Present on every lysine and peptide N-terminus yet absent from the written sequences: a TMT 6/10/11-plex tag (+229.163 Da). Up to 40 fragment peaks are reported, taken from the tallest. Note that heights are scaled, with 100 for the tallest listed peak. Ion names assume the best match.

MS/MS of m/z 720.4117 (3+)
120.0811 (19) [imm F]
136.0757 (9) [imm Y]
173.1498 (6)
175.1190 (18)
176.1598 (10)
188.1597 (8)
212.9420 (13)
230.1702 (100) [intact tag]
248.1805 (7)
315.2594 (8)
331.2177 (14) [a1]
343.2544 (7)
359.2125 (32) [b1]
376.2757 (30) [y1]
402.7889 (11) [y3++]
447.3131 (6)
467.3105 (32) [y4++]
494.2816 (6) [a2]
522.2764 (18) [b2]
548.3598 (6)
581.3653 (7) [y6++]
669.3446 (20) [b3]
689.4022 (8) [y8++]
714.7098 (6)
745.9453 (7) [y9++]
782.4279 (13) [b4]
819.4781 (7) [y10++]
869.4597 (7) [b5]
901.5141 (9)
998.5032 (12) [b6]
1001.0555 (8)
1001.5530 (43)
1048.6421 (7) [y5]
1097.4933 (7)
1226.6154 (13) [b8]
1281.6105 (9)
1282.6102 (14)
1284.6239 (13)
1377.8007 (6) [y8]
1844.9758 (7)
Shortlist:
- EYFLSEIDEAKK 98%
Monoisotopic mass: 2158.2130 Da; Precursor error: +0.1 ppm; Share of listed intensity explained: 65%; Bonds covered: 10 of 11; From protein: Kelch-like protein 41 (KLHL41, F6W4S0); Protein positions: 84-95; Protein's organism: Equus caballus; Neutral mass: 2158.213 Da

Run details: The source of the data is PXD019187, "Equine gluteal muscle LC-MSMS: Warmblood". Material from Equus caballus was analysed. Conditions of this sample: strain: Warmblood; material: gluteus medius muscle; mixed groups: myofibrillar myopathy and control horses in one TMT10 set; extract: RIPA buffer protein extract, tryptic peptides. The protein sample was treated with trypsin for digestion. Data acquired on Q Exactive HF.